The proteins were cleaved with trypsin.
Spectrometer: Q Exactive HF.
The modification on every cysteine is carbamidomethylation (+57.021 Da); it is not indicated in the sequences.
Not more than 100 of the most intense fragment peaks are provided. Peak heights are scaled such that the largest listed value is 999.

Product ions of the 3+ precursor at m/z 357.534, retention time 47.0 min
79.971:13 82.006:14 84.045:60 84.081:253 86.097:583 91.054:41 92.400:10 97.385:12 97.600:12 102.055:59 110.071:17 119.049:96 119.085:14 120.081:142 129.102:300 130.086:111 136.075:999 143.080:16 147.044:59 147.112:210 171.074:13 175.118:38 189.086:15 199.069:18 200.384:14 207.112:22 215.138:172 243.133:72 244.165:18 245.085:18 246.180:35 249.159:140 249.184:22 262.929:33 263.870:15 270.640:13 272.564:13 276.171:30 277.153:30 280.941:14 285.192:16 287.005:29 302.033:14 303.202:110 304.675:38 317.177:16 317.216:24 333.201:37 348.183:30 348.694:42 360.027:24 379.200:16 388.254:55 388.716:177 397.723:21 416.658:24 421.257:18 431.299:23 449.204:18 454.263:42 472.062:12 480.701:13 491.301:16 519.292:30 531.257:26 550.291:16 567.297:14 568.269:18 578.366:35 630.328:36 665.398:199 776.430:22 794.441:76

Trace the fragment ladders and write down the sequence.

Given a precursor m/z of 357.534 and a charge of 3+, the neutral mass equals 1069.580 Da.

y-ion ladder, read starting at the C-terminus, from H2O plus a proton (19.018):
y1 147.112: +128.094 = K
y2 246.180: +99.068 = V
y3 303.202: +57.022 = G
y4 431.299: +128.097 = K
y5 578.366: +147.067 = F
y6 665.398: +87.032 = S
y7 794.441: +129.043 = E
Subtracting the last y ion from MH+: 276.15 = a mass that would fit L/I + Y

Partial sequence: [276.15 Da]ESFKGVK.

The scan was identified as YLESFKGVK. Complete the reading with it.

276.15 Da is YL, whose residues add up to 276.147.
The peptide's calculated mass is 1069.581 Da.

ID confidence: 0.99
Marked peaks: 84.045 (E-H2O immonium), 84.081 (K-NH3 immonium), 86.097 (L/I immonium), 102.055 (E immonium), 120.081 (F immonium), 129.102 (y1-H2O), 130.086 (y1-NH3), 136.075 (Y immonium), 147.112 (y1), 215.138 (int. LE-CO), 243.133 (int. LE), 246.180 (y2), 249.159 (a2), 276.171 (int. FK), 277.153 (b2), 285.192 (y3-H2O), 303.202 (y3), 333.201 (y6^2), 388.716 (y7-H2O^2), 397.723 (y7^2), 431.299 (y4), 454.263 (y8^2), 578.366 (y5), 665.398 (y6), 776.430 (y7-H2O), 794.441 (y7)